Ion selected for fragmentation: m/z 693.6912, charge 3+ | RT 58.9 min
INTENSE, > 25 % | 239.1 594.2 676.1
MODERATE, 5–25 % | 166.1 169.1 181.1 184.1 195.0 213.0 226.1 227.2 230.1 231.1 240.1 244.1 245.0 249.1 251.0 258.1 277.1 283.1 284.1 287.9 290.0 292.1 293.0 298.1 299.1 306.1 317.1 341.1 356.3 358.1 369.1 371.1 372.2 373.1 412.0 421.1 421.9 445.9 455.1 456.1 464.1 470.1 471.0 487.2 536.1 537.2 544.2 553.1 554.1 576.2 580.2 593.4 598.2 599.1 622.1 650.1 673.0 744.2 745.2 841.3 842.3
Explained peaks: 244.1 (y2+ +PK), 372.2 (y3+ +K), 544.2 (y5+ +GD), 744.2 (y7+ +AE), 841.3 (y8+ +P), 230.1 (b2+ +TQ), 317.1 (b3+ +S), 226.1 (y2-H2O+), 213.0 (b2-NH3+), 842.3 (y8+ isotope)
Best hit: TQSGLLYQVM(+15.99)TPAEGDKPK - confident
Mods: oxidation on M10 | Molecular formula: C90H147N23O31S | Theoretical neutral mass: 2078.0354 Da | Intensity explained: 17% | Backbone bonds with an ion: 7 of 18 | Source protein: Peptidyl-prolyl cis-trans isomerase (VC_0354, Q9KV04) | Neutral mass: 2078.052 Da | Residues the ladder does not order: T1-Q2, G4-T11, A13-E14, G15-D16, P18-K19

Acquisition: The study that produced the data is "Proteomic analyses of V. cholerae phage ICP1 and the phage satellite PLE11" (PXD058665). The study covers Vibrio cholerae O1 biovar El Tor str. N16961 and Vibrio phage ICP1_2006_E. The study asks whether the phage satellite PLE11 builds hybrid tails from its own and ICP1 phage tail proteins. Purified virions from ICP1 infection of PLE-negative Vibrio cholerae (ICP1 virions) and of PLE11-positive V. cholerae (PLE11 virions) were analysed by gel-based proteomics to find their structural protein composition. Sample conditions: strain: ICP1_2006_Dha_E deltaCRISPR deltacas2-3; material: purified ICP1 virions; genotype: PLE-negative host; treatment: infection with ICP1_2006_Dha_E deltaCRISPR deltacas2-3 at MOI 2.5. The digest was prepared with trypsin. The mass spectrometer used was Orbitrap Fusion Lumos, with HCD as the fragmentation method. The fragment scans are low resolution (about ±0.5 m/z).